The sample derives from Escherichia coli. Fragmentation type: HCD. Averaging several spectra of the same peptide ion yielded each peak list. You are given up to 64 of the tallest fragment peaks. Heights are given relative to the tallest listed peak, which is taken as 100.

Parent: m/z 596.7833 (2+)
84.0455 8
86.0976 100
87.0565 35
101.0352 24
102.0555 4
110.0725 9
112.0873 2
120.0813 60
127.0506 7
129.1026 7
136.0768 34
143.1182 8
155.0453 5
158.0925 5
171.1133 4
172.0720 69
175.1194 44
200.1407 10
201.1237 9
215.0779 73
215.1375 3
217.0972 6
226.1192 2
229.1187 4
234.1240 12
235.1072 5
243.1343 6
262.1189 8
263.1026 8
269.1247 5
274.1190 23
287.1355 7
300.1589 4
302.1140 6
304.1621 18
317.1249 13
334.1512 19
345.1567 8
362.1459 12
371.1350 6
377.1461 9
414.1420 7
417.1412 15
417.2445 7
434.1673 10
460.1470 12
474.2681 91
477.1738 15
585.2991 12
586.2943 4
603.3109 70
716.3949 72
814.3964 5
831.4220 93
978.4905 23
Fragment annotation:
- 175.1194: y1
- 304.1621: y2
- 417.2445: y3
- 474.2681: y4
- 603.3109: y5
- 716.3949: y6
- 831.4220: y7
- 978.4905: y8
- 101.0352: b1
- 215.0779: b2
- 362.1459: b3
- 477.1738: b4
- 158.0925: y1-NH3
- 287.1355: y2-NH3
- 585.2991: y5-H2O
- 814.3964: y7-NH3
- 460.1470: b4-NH3
- 334.1512: a3
- 143.1182: internal GL-CO
- 171.1133: internal GL
- 201.1237: internal DL-CO
- 215.1375: internal LE-CO
- 229.1187: internal DL
- 234.1240: internal NF-CO
- 235.1072: internal FD-CO
- 243.1343: internal LE
- 262.1189: internal NF
- 263.1026: internal FD
- 300.1589: internal LEG
- 377.1461: internal NFD
- 84.0455: imm. E-H2O
- 86.0976: imm. L/I
- 87.0565: imm. N
- 102.0555: imm. E
- 112.0873: imm. R-NH3
- 120.0813: imm. F
- 586.2943: y5-H2O isotope
Candidates:
  [Carbamyl]-GNFDLEGLER - 0.99
Backbone bonds with an ion: 9 of 9
Protein: Tryptophanase (tnaA, P0A853)
Species: Escherichia coli